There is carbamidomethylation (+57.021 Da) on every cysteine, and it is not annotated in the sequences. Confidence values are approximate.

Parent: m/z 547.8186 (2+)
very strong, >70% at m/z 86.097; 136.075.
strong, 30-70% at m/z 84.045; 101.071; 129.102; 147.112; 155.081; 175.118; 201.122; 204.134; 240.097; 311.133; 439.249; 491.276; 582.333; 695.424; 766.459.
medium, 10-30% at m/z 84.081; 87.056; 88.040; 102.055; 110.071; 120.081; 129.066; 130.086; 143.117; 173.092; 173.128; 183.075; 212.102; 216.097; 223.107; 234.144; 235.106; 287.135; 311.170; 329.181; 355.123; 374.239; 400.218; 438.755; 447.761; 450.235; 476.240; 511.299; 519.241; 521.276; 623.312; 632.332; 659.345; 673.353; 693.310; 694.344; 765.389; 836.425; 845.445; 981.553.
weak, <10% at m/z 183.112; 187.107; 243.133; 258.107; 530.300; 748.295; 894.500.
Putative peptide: ISQAIAHGIGK
Chance of being right: 0.99
Mass error: -1.6 ppm; Bond coverage: 9 of 10; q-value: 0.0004; Neutral mass: 1093.623 Da; Residues whose order the peaks leave open: G8-I9
What each peak is: 86.097 = imm L/I, 101.071 = imm Q, 129.102 = y1-H2O, 491.276 = y10^2, 439.249 = y9-NH3^2, 582.333 = y6, 766.459 = y8, 147.112 = y1, 695.424 = y7, 201.122 = b2, 84.045 = imm Q-NH3, 204.134 = y2, 84.081 = imm K-NH3, 173.128 = a2, 400.218 = b4, 511.299 = y5, 110.071 = imm H, 374.239 = y4, 287.135 = int. SQA, 447.761 = y9^2, 130.086 = y1-NH3, 311.170 = b3-H2O, 329.181 = b3, 981.553 = y10, 183.112 = b2-H2O, 187.107 = y2-NH3, 894.500 = y9

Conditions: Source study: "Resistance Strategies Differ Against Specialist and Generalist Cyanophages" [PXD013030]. Experimental condition: organism: Synechococcus; treatment: cyanophage infection. Peptides were produced with trypsin as the protease. Setup: Q Exactive, HCD.